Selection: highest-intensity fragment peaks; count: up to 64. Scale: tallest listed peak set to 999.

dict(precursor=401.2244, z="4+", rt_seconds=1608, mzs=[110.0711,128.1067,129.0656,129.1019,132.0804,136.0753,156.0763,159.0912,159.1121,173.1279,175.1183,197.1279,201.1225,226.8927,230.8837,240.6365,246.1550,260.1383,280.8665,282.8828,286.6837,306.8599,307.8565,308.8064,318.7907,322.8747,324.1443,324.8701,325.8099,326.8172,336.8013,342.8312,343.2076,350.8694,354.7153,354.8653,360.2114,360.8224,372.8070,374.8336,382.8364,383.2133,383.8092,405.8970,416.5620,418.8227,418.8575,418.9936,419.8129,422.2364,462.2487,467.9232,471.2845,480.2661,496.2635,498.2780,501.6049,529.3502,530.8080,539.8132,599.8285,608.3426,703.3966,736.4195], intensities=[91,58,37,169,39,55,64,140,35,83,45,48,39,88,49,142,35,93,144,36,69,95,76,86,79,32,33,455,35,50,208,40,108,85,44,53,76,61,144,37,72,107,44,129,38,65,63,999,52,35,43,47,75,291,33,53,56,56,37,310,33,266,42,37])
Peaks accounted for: 156.08 is y1 | 383.21 is y3 | 480.27 is y4 | 240.64 is y4²⁺ | 539.81 is y10²⁺ | 360.21 is y10³⁺ | 608.34 is y11²⁺ | 405.90 is y11³⁺ | 467.92 is y12³⁺ | 501.60 is y13³⁺ | 201.12 is b2 | 530.81 is y10-H2O²⁺ | 599.83 is y11-NH3²⁺ | 496.26 is b9-H2O²⁺ | 173.13 is a2 | 110.07 is imm H | 159.09 is imm W
Rank 1: VTWHKRGGSLPARH, probability 99%
Modified residues: none; Monoisotopic mass: 1600.8699 Da; Bonds covered: 7 of 13; Protein's organism: Homo sapiens

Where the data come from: Source species: Homo sapiens. The sample: material: tumor tissue; clinical group: clear cell renal cell carcinoma; extract: HLA class II peptides (Tü39 and L243 immunoprecipitation). Take into account that no protease digestion was applied to these peptides. The mass spectrometer used was LTQ Orbitrap, with HCD as the fragmentation method.